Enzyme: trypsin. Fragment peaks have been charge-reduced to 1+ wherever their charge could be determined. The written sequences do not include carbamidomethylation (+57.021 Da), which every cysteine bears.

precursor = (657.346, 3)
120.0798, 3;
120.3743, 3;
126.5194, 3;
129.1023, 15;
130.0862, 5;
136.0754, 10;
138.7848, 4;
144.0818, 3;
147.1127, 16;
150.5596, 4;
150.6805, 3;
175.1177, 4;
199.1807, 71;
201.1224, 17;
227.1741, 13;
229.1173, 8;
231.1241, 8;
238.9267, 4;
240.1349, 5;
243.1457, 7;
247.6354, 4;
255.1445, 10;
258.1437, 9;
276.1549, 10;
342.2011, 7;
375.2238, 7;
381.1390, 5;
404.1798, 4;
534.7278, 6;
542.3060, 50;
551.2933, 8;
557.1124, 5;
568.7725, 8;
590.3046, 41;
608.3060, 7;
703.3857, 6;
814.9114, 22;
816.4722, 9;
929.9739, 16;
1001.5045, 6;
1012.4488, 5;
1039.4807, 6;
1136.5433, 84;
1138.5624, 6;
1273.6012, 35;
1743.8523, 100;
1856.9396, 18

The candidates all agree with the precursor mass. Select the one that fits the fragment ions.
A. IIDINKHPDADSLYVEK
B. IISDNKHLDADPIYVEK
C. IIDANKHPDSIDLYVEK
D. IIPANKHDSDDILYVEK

Final answer: A, IIDINKHPDADSLYVEK.

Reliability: 0.99
Peak labels:
129.1023  y1-H2O
130.0862  y1-NH3
136.0754  imm. Y
147.1127  y1
199.1807  a2
201.1224  internal-SL
227.1741  b2
229.1173  internal-ID
243.1457  internal-NK
258.1437  y2-H2O
276.1549  y2
342.2011  b3
375.2238  y3
568.7725  y10++
608.3060  b11-NH3++
814.9114  y14++
816.4722  b7-H2O
1039.4807  y9
1136.5433  y10
1273.6012  y11
1743.8523  y15
1856.9396  y16